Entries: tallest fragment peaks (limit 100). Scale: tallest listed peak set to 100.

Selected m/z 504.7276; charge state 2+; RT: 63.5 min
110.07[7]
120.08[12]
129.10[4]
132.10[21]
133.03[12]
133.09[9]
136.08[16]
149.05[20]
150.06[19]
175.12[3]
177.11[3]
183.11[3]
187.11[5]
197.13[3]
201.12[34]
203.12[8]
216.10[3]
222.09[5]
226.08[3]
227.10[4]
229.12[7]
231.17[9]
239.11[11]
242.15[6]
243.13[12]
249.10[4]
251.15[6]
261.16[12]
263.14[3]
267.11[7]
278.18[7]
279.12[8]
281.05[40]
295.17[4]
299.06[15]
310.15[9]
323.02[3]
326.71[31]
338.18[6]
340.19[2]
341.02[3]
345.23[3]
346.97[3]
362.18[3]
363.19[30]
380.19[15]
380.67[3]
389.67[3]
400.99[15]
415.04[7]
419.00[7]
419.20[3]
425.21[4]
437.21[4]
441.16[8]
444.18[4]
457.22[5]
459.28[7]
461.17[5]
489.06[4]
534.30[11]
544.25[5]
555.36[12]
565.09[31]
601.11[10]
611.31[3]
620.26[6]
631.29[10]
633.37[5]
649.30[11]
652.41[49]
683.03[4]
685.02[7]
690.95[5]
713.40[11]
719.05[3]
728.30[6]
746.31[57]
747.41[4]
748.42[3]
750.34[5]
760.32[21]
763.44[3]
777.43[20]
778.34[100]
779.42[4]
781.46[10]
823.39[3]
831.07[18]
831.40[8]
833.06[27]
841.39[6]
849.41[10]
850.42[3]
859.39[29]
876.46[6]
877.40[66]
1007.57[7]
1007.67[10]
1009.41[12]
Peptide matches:
1. THAFSSDLM, secure
Calculated mass: 1007.4382 Da | Backbone bonds with an ion: 7 of 8 | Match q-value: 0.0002 | Organism: Homo sapiens | Observed mass: 1007.441 Da | Order taken from the database: T1-H2
Annotation:
  110.07 H immonium
  120.08 F immonium
  150.06 y1
  239.11 b2
  263.14 y2
  310.15 b3
  457.22 b4
  544.25 b5
  631.29 b6
  728.30 b7-H2O
  746.31 b7
  841.39 b8-H2O
  859.39 b8

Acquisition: The biological material was derived from Homo sapiens. HLA class I immunopeptidomics of primary colorectal tumours was combined with matched RNA-seq. The aim was to find tumour-associated and aberrantly expressed tumour-specific antigens, and to test whether microsatellite-stable tumours are antigen poor compared with microsatellite-unstable ones. Each tumour gave one immunoprecipitation, injected twice. Frozen tumour tissue was homogenised and lysed in CHAPS. MHC I complexes were immunoprecipitated with W6/32, eluted with acid and peptides desalted on C18 stage tips. Runs used a nanoLC Aurora 25 cm C18 column with a 106 min gradient on an Orbitrap Ascend in DDA mode. Recorded for this sample: material: primary tumor tissue (colon); clinical group: colorectal adenocarcinoma; extract: HLA class I peptides (W6/32 immunoprecipitation). Keep in mind that nobody digested this sample with a protease before measuring it. Data were collected on Orbitrap Ascend.